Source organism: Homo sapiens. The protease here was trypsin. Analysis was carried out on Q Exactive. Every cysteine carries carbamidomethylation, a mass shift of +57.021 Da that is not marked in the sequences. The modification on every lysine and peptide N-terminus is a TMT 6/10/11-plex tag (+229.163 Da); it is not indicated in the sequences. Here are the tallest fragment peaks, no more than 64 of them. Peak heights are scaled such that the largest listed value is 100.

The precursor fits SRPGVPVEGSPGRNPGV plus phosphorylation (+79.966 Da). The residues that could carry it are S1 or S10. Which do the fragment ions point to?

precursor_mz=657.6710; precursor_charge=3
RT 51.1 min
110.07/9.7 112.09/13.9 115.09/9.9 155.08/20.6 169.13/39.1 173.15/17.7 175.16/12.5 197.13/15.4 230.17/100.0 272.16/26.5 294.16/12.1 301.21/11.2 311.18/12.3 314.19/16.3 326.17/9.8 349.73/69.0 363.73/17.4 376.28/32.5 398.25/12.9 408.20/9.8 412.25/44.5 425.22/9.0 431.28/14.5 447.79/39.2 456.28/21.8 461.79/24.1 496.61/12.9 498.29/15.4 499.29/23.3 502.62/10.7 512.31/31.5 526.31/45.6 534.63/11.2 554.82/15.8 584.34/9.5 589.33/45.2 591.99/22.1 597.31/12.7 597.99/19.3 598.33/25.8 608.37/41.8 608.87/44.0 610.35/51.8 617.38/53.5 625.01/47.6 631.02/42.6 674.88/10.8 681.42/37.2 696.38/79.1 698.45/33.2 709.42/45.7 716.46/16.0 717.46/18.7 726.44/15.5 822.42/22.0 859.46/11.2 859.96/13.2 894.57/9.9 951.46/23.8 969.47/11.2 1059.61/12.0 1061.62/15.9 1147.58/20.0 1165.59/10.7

S10 carries the modification: SRPGVPVEGS[+79.9663]PGRNPGV. What is seen for b6++ at 412.25, b7++ at 461.79 and b8++ at 526.31 fits S10 and does not fit S1.

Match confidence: 99%
Annotated peaks: 112.09 (imm. R-NH3); 230.17 (whole tag); 272.16 (y3); 311.18 (internal RPG); 314.19 (b4++); 326.17 (internal PVE); 363.73 (b5++); 412.25 (b6++); 425.22 (internal PGRN); 456.28 (b2-NH3); 461.79 (b7++); 526.31 (b8++); 554.82 (b9++); 589.33 (b10-H3PO4++); 610.35 (b4-NH3); 625.01 (precursor-H3PO4+++); 696.38 (y7); 698.45 (a5); 709.42 (b5-NH3); 726.44 (b5); 822.42 (y9-H3PO4); 951.46 (y10-H3PO4); 1147.58 (y12-H3PO4)